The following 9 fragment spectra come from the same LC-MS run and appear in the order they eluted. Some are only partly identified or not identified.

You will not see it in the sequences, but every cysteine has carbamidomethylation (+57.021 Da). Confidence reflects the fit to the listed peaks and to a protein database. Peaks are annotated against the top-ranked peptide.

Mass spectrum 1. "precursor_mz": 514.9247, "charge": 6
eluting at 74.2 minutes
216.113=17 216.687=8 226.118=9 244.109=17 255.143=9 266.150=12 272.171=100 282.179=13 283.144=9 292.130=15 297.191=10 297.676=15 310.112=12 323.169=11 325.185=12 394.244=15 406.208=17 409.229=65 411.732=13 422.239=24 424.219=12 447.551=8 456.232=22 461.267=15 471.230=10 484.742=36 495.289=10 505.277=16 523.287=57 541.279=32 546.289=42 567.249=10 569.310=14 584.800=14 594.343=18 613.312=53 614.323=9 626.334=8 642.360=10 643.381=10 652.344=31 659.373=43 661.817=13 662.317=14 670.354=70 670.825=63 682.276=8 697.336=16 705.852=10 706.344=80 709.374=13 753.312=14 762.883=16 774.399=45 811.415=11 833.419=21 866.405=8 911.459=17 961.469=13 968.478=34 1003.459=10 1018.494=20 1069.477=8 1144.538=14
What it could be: unknown

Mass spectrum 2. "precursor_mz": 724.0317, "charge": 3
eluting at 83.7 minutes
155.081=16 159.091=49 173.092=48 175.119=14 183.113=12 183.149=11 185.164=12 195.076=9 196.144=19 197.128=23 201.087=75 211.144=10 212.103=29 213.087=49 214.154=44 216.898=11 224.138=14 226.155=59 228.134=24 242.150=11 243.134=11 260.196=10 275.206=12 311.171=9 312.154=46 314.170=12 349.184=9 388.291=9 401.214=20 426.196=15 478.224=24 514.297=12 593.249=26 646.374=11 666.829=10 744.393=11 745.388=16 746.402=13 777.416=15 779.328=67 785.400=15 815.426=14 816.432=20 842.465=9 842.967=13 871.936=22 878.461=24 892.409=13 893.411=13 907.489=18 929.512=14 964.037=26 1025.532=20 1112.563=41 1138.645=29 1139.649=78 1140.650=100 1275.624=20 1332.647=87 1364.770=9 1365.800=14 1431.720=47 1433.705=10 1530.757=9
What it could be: no peptide assigned

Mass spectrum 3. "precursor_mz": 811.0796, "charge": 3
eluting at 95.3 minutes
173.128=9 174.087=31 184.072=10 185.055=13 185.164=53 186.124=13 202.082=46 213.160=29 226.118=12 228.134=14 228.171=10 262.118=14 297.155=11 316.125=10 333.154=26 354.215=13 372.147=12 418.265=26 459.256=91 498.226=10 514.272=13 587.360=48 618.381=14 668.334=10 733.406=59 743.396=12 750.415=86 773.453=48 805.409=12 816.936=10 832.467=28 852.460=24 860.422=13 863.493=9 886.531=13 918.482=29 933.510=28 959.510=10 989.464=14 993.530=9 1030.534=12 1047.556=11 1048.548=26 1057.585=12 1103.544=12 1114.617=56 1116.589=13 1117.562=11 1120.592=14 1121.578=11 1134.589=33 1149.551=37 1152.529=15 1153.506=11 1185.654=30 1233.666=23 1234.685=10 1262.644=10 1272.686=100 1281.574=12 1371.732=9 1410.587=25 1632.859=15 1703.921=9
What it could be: no confident match

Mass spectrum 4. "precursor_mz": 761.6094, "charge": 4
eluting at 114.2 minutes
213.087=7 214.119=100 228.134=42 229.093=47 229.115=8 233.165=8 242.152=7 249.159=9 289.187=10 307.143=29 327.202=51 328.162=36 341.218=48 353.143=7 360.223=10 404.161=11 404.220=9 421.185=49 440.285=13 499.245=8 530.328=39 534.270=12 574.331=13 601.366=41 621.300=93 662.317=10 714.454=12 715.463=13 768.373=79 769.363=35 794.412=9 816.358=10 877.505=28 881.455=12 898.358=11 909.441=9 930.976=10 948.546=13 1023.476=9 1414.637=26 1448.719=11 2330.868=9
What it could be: unknown
Part of the spectrum fits: NNVASVTFADNEAAYLAGIAAAK, 3+, precursor 761.05. Ions: 229.093 is b2, 289.187 is y3, 328.162 is b3, 360.223 is y4, 530.328 is y6, 601.366 is y7, 714.454 is y8, 948.546 is y10

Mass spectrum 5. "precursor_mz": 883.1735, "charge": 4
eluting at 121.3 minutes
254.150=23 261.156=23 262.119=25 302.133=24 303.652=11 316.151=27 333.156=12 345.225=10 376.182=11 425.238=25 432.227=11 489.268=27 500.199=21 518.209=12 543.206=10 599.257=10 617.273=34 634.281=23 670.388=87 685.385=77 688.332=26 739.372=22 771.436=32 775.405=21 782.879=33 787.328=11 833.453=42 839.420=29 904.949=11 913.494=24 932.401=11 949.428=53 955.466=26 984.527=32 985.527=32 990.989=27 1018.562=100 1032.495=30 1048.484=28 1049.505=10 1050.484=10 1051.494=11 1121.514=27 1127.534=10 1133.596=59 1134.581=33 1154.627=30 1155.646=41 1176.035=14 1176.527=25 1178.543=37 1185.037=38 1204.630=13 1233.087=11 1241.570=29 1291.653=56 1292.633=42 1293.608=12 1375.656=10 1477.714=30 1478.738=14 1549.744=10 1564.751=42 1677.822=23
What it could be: no peptide assigned

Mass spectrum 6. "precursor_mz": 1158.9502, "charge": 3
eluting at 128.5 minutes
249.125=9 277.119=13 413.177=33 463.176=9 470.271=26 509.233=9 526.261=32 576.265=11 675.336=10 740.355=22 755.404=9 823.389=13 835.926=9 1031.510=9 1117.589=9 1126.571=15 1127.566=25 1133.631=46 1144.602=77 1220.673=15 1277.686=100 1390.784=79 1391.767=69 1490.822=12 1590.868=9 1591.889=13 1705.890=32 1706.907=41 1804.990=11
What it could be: no peptide assigned

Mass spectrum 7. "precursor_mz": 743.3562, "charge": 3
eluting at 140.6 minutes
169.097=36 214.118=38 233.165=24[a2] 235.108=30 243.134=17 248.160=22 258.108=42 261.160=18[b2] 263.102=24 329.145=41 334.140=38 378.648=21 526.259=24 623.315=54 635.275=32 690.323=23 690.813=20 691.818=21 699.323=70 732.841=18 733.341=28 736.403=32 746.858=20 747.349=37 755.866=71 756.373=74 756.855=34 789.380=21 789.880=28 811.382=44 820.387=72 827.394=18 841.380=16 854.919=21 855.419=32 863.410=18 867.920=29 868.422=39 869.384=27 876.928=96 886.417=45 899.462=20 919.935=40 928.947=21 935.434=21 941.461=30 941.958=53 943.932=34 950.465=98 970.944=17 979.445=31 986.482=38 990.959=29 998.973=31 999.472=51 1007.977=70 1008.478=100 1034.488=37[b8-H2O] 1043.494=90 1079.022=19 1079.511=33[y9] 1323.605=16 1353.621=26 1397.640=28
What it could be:
1. FLDEYLDRPNDGM[+15.9949]IEKTR, probability 0.40

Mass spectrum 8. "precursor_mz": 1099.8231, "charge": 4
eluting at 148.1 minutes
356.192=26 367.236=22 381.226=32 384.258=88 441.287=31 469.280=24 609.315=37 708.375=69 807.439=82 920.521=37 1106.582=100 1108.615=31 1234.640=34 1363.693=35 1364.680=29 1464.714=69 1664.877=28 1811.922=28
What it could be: none found

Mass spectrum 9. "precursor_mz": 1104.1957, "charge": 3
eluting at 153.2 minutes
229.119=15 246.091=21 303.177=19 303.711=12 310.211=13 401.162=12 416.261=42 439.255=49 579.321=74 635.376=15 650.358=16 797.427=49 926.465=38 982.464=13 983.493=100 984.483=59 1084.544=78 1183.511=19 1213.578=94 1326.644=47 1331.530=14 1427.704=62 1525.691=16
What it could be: unknown
Part of the spectrum fits: MNYSIDSNMQFPLVEITLETGEFAYIQR, 3+, precursor 1103.86. Ions: 246.091 is b2, 303.177 is y2, 416.261 is y3, 579.321 is y4, 650.358 is y5, 797.427 is y6, 983.493 is y8, 1084.544 is y9, 1213.578 is y10

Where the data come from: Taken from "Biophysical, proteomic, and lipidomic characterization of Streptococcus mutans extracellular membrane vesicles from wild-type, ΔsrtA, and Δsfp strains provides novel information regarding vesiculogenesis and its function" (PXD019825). organism=Streptococcus mutans serotype C. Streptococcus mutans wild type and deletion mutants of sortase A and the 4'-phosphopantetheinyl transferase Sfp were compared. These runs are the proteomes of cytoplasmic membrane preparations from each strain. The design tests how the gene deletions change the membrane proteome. Sample conditions: material: cytoplasmic membrane; medium: Terleckyj defined medium; genotype: srtA deletion. The enzyme used for digestion was trypsin. The measurements were made on Q Exactive HF.